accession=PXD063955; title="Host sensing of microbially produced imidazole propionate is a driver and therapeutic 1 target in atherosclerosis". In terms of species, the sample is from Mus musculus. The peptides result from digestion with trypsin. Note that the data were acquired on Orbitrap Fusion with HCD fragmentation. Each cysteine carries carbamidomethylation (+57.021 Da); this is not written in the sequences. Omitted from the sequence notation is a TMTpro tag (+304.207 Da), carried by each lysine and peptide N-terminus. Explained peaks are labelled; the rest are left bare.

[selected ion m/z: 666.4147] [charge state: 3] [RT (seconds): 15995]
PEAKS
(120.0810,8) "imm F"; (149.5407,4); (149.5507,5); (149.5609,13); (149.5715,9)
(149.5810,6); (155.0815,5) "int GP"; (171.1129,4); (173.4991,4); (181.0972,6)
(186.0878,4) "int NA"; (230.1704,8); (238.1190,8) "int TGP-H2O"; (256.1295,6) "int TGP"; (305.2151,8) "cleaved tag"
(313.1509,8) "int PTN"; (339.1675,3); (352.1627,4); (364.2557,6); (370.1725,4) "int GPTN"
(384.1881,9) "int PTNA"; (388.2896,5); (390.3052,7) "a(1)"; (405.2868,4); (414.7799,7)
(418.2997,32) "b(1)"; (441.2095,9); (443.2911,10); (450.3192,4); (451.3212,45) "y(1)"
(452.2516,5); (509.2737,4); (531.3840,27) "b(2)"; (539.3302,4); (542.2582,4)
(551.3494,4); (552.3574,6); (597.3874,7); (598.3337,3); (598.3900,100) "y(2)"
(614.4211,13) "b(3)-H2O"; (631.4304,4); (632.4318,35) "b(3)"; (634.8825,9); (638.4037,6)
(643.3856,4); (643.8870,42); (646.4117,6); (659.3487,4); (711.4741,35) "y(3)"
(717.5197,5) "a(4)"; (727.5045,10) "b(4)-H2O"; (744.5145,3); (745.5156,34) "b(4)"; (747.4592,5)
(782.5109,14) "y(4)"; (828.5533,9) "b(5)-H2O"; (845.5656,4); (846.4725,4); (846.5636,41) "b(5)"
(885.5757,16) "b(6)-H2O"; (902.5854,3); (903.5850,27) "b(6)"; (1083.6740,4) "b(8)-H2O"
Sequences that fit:
1) IITLTGPTNAIFK: 99%
Modifications: only the fixed ones
Precursor mass error: +0.2 ppm
Share of listed intensity explained: 68%
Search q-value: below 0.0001
Protein's organism: Mus musculus
Precursor neutral mass: 1996.222 Da
Order not shown by the fragments: P7-N9